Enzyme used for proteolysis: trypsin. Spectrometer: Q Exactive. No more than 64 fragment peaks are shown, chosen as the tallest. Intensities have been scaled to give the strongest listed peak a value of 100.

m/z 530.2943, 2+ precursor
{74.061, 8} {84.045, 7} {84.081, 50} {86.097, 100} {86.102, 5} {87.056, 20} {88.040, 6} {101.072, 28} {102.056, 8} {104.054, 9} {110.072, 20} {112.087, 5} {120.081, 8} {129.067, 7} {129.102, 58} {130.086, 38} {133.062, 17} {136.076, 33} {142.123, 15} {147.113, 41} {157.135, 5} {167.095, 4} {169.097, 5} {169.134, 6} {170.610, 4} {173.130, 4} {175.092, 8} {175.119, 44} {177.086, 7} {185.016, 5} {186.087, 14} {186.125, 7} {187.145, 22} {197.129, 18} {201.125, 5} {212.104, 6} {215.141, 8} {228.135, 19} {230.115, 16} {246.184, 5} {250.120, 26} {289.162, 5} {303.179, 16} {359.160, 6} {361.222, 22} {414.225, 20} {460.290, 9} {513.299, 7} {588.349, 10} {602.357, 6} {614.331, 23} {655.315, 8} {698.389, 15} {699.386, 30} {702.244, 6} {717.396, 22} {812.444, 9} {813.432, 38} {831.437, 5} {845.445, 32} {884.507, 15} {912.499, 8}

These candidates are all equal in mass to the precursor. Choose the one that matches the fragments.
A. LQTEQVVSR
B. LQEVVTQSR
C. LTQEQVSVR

Answer: C

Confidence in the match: 0.99
Assignments:
175.119 y1
361.222 y3
460.290 y4
588.349 y5
717.396 y6
845.445 y7
215.141 b2
699.386 y6-H2O
414.225 y7-H2O 2+
197.129 b2-H2O
187.145 a2
359.160 int(TQE)
74.061 Imm-T
84.045 Imm-E-H2O
86.097 Imm-L/I
101.072 Imm-Q
102.056 Imm-E
112.087 Imm-R-NH3